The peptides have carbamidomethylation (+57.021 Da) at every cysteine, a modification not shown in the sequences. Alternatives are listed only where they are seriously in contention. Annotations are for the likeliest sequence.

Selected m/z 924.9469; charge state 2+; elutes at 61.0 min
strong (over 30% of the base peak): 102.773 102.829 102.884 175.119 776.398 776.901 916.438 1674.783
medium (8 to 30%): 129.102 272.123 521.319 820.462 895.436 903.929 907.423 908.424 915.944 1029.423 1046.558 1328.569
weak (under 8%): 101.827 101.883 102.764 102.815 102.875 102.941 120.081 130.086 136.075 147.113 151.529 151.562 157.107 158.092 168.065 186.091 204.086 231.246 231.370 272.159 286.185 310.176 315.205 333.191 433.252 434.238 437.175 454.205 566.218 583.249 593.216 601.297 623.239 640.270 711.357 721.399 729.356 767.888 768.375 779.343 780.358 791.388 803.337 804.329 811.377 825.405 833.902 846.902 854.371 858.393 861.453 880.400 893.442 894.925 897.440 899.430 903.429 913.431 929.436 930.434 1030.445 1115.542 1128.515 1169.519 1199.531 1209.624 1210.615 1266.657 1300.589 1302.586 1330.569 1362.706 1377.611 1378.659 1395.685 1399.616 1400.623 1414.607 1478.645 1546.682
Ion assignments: 120.08 [F immonium], 136.08 [Y immonium], 157.11 [y1-H2O], 158.09 [y1-NH3], 175.12 [y1], 272.12 [AEA internal], 286.19 [y2-NH3], 433.25 [y3-NH3], 437.18 [b4-NH3], 454.21 [b4], 521.32 [y4], 566.22 [b5-NH3], 583.25 [b5], 623.24 [b6-NH3], 640.27 [b6], 721.40 [y6], 767.89 [y13-NH3(2+)], 776.40 [y13(2+)], 776.90 [y13(2+)+i], 803.34 [b7], 820.46 [y7], 825.41 [y14-NH3(2+)], 833.90 [y14(2+)], 915.94 [p-H2O(2+)], 916.44 [p-NH3(2+)], 1029.42 [b9], 1046.56 [y9], 1128.52 [b10], 1199.53 [b11], 1209.62 [y10], 1266.66 [y11], 1328.57 [b12], 1378.66 [y12-NH3], 1395.69 [y12], 1399.62 [b13], 1400.62 [b13+i], 1546.68 [b14], 1674.78 [b15]
Top hit: [Gln->pyro-Glu]-QADREGYPEVAEAFKR
Match probability: 99%
PTMs: cyclisation to pyroglutamate on the N-terminus
Molecular formula: C81H121N23O27
Monoisotopic mass: 1847.8802 Da
Share of listed intensity explained: 50%
Cleavages seen: 13 of 15
Precursor neutral mass: 1847.879 Da

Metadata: Protease used: trypsin. The spectra come from Orbitrap Exploris 480, and fragmentation was by HCD.